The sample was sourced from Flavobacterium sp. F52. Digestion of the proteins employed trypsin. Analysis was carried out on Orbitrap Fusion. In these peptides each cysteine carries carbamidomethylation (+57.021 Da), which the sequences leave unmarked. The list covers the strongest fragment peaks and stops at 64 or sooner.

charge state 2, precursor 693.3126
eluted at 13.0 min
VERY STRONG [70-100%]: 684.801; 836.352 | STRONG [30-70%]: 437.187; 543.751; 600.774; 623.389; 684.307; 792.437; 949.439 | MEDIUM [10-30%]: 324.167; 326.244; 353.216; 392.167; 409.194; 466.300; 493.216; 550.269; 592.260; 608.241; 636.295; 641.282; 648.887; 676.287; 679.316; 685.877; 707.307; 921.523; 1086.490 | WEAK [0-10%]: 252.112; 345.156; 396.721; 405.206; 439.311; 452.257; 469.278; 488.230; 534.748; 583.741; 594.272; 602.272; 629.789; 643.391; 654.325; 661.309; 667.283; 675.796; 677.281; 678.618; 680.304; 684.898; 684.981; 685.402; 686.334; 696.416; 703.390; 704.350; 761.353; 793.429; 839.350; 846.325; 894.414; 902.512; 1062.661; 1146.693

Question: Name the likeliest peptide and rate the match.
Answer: NANHIEVDCSAR, probability 0.99

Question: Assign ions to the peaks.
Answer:
y6-H2O^2: 345.16
a4: 409.19
b4: 437.19
y4: 493.22
y9-H2O^2: 534.75
y9^2: 543.75
b5: 550.27
y10-NH3^2: 592.26
y10^2: 600.77
y5: 608.24
y11^2: 636.30
b6-H2O: 661.31
b6: 679.32
prec-H2O^2: 684.31
prec-NH3^2: 684.80
y6: 707.31
b7-NH3: 761.35
y7: 836.35
y8: 949.44
y9: 1086.49

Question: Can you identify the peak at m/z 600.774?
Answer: The ion observed at m/z 600.774 is y10^2. It represents the last 10 residues (NHIEVDCSAR), charge 2+.

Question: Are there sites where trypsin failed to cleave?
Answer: No, none.